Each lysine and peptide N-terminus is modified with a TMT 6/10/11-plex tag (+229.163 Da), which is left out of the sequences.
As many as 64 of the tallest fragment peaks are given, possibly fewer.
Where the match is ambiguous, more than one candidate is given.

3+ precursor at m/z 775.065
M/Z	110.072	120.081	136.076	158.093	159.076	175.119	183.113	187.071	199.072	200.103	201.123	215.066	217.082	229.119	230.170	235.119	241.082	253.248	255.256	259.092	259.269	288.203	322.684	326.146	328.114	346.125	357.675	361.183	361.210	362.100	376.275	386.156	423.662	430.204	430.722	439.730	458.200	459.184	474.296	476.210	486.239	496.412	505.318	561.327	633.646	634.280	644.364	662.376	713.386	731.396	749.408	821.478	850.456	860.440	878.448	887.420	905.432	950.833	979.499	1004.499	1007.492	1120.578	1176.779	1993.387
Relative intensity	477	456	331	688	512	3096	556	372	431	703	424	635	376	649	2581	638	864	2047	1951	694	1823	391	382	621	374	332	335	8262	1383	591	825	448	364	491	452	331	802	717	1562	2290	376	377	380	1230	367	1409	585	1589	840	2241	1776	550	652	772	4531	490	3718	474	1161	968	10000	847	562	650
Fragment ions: 175.119 (y1 +R); 361.183 (y3 +GE); 476.210 (y4 +N[Deamidated]); 634.280 (y6 +SA); 905.432 (y9 +GTI); 1004.499 (y10 +V); 361.210 (b1 +M); 474.296 (b2 +I); 561.327 (b3 +S); 662.376 (b4 +T); 749.408 (b5 +S); 878.448 (b6 +E); 1007.492 (b7 +E); 1120.578 (b8 +I); 158.093 (y1-NH3); 458.200 (y4-H2O); 459.184 (y4-NH3); 887.420 (y9-H2O); 644.364 (b4-H2O); 731.396 (b5-H2O); 860.440 (b6-H2O); 850.456 (a6); 979.499 (a7); 159.076 (GT internal); 183.113 (IS-H2O internal); 187.071 (AN[Deamidated] internal); 199.072 (SE-H2O internal); 200.103 (AQ internal); 201.123 (IS internal); 217.082 (SE internal); 241.082 (EE-H2O internal); 259.092 (EE internal); 328.114 (SEE-H2O internal); 346.125 (SEE internal); 230.170 (intact tag)
Leading candidate: MISTSEEIAQVGTISAN[Deamidated]GER
Conf.: 90%
Could also be: none in contention
Molecular formula: C93[13C]4H164N25[15N]O37S | Theoretical neutral mass: 2322.1576 Da | Bond coverage: 14 of 19 | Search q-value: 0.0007

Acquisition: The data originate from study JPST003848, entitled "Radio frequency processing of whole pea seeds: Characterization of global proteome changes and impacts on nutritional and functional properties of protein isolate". The sample was sourced from Lathyrus oleraceus subsp. oleraceus. Sample details: material: seed protein isolate. Proteins were subjected to digestion with trypsin. The experiment used Q Exactive as its mass spectrometer.